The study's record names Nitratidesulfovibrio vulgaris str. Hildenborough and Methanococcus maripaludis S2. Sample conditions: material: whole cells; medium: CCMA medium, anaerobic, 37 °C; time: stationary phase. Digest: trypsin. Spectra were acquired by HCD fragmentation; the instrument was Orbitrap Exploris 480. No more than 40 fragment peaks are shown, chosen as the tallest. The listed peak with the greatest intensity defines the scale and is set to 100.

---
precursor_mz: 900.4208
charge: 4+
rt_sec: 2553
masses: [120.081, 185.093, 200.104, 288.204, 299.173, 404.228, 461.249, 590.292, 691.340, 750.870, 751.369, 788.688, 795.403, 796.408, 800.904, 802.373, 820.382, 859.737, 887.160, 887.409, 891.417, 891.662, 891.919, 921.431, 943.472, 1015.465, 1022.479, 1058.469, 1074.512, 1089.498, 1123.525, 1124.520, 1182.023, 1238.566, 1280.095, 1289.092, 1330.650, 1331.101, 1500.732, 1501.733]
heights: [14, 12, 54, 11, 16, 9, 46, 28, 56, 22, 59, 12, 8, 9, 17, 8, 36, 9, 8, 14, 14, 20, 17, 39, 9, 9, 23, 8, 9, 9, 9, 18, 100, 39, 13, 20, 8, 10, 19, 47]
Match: FTEGGFREWGYEVARDEFADLTTTETEGTAGR
Assignment confidence: high
Modified residues: none; Mass error: +7.1 ppm; Backbone bonds with an ion: 12 of 31; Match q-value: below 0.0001; Stretches of unproven order: F1-E3, G4-E17, F18-A19, T29-R32
Fragment assignments: imm F (120.081), y4 (404.228), y5 (461.249), y6 (590.292), y7 (691.340), y8-18 (802.373), y8 (820.382), b22^3 (859.737), y9 (921.431), b17^2 (1015.465), y10 (1022.479), y29^3 (1074.512), y11 (1123.525), b19^2 (1124.520), b20^2 (1182.023), b21^2 (1238.566), b22-18^2 (1280.095), b22^2 (1289.092), b23-17^2 (1331.101)